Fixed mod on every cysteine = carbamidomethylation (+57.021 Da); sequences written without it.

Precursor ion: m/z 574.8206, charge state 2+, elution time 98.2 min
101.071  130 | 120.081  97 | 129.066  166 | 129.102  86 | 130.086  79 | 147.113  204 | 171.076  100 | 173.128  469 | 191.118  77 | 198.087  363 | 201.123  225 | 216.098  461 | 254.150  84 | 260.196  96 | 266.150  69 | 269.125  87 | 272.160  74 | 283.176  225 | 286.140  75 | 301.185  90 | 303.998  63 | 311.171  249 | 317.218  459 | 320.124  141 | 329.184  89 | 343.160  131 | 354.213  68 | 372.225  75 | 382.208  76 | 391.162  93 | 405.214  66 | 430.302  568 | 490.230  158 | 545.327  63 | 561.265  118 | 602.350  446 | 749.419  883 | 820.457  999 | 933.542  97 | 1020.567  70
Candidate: GASLAFGDIGIK
Probability correct: 0.99
Next best: none
Formula: C52H85N13O16
Precursor mass error: +2.5 ppm
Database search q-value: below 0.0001
Taxon: Helicobacter cinaedi
Precursor neutral mass: 1147.627 Da
Residues the ladder does not order: G1-A2
Peak assignments:
- a2, 101.071
- imm F, 120.081
- b2, 129.066
- y1-H2O, 129.102
- y1-NH3, 130.086
- y1, 147.113
- int(SL-CO), 173.128
- b3-H2O, 198.087
- int(SL), 201.123
- b3, 216.098
- int(ASL-H2O), 254.150
- y2, 260.196
- int(ASL), 272.160
- int(GDI), 286.140
- a4, 301.185
- b4-H2O, 311.171
- y3, 317.218
- int(FGD), 320.124
- b4, 329.184
- int(GDIG), 343.160
- b5-H2O, 382.208
- int(AFGD), 391.162
- y4, 430.302
- y5, 545.327
- y6, 602.350
- y7, 749.419
- y8, 820.457
- y9, 933.542
- y10, 1020.567

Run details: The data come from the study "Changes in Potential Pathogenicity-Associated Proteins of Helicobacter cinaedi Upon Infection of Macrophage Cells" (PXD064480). The specimen is from Helicobacter cinaedi CCUG 18818 = ATCC BAA-847. Conditions of this sample: strain: ATCC BAA-847. The protease here was trypsin. Spectrometer: Q Exactive HF.